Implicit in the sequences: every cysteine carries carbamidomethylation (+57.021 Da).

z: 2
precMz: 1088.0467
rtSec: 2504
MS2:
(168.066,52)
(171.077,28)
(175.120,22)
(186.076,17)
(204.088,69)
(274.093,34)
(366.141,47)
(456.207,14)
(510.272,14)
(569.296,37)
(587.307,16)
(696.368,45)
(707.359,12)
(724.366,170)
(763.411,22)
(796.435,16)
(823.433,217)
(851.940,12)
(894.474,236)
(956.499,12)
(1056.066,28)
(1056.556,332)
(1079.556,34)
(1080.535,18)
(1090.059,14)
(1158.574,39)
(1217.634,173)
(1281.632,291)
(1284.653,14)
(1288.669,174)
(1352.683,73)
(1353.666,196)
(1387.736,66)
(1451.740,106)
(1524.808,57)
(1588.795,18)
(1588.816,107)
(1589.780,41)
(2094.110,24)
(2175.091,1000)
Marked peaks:
175.120	y1
510.272	y4
1281.632	y12
1451.740	y14
1588.795	y15
587.307	b6
724.366	b7
823.433	b8
894.474	b9
763.411	y7-CH4SO
1217.634	y12-CH4SO
1288.669	y13-CH4SO
1387.736	y14-CH4SO
1524.808	y15-CH4SO
456.207	b5-H2O
569.296	b6-H2O
696.368	a7
2175.091	prec
Rank 1: AEATTLHVAPQGTAM[Oxidation]AVSTFR
Probability: 90%
Modifications: oxidation on M15
Calculated monoisotopic mass: 2174.0790 Da
Precursor error: -0.1 ppm
Bonds covered: 6 of 20
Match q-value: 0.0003
Organism: Homo sapiens
Measured neutral mass: 2174.079 Da
Order not fixed by the main ion series: A1-L6, P10-V17, S18-F20

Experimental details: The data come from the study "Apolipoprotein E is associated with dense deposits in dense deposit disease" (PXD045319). Species sampled: Homo sapiens. Sample details: material: laser-microdissected glomeruli (FFPE kidney biopsy); clinical group: dense deposit disease. Protein digestion was performed with trypsin.